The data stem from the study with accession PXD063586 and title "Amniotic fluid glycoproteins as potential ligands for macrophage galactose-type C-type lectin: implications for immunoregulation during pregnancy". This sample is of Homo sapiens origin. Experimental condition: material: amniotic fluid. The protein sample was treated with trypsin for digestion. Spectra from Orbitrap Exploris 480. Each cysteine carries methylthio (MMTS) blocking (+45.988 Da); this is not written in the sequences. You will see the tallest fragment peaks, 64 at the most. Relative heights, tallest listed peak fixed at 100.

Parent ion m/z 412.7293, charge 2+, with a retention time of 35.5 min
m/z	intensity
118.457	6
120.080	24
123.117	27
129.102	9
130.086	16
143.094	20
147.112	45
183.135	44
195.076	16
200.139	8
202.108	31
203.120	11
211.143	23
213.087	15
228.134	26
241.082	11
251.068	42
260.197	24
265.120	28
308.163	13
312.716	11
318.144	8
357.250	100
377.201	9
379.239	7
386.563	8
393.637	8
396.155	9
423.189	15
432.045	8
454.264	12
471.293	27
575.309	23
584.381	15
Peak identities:
- y3, 357.250
- y1, 147.112
- y4, 471.293
- y2, 260.197
- y1-NH3, 130.086
- a2, 213.087
- y5, 584.381
- y4-NH3, 454.264
- b2, 241.082
- y1-H2O, 129.102
First choice: (pyro)-QELNPLK, 99%
Molecular formula: C37H61N9O12 | Monoisotopic mass: 823.4440 Da | Precursor error: +0.1 ppm | Cleavages seen: 5 of 6 | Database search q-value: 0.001 | Species: Homo sapiens | Order taken from the database: Q1-E2